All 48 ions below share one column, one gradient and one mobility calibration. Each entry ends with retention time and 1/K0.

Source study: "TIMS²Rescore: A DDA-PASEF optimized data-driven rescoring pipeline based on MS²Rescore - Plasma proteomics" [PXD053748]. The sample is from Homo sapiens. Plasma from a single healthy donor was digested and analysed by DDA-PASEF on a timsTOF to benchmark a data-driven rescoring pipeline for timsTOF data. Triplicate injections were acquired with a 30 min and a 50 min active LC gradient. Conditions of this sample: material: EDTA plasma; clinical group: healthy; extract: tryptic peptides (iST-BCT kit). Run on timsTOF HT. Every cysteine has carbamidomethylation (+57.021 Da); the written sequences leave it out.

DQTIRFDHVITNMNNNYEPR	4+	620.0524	46.7	0.943
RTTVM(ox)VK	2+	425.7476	6.0	0.803
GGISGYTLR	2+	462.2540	30.4	0.824
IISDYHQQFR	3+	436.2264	24.3	0.790
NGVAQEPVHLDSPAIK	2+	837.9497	38.3	1.098
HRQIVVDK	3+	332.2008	6.4	0.705
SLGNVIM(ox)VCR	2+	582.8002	39.4	0.882
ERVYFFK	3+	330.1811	34.3	0.690
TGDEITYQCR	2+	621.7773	17.8	0.898
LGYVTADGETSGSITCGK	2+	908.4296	35.1	1.098
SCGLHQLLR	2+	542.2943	27.2	0.893
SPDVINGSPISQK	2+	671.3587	32.3	0.951
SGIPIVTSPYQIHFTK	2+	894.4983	49.5	1.171
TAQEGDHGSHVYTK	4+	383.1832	5.7	0.741
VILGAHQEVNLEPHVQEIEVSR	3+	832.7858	46.5	1.026
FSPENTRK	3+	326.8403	6.6	0.659
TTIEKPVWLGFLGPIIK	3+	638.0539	52.0	0.887
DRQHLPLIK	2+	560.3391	26.1	0.892
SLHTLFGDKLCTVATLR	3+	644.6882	48.4	0.909
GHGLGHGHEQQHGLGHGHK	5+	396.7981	3.7	0.742
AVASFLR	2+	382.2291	34.7	0.758
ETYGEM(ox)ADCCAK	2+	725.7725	10.1	0.971
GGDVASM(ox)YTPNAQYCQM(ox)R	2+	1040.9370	29.6	1.150
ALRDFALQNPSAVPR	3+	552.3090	44.1	0.885
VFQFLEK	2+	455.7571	46.7	0.797
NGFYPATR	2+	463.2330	22.7	0.803
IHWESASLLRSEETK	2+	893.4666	39.3	1.180
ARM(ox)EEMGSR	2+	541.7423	5.1	0.845
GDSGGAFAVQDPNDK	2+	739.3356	24.9	0.956
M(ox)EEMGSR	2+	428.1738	5.5	0.768
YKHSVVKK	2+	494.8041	0.4	0.821
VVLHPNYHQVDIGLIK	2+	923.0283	46.2	1.182
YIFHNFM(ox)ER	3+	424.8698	34.1	0.748
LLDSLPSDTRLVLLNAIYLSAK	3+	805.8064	52.2	0.972
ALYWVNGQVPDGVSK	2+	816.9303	48.2	1.079
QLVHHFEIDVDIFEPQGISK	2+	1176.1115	51.0	1.261
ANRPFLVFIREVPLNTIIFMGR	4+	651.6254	52.0	0.833
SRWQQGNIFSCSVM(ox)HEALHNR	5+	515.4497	37.9	0.802
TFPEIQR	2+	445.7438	31.1	0.784
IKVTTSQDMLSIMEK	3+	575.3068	47.9	0.833
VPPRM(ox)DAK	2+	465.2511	2.6	0.803
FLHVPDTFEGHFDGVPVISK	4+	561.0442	50.3	0.907
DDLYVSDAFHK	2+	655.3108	38.8	0.967
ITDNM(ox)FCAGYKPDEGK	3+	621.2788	28.1	0.907
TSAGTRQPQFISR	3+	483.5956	20.0	0.797
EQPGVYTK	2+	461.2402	10.0	0.818
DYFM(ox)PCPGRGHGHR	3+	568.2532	13.4	0.809
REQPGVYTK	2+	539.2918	7.4	0.863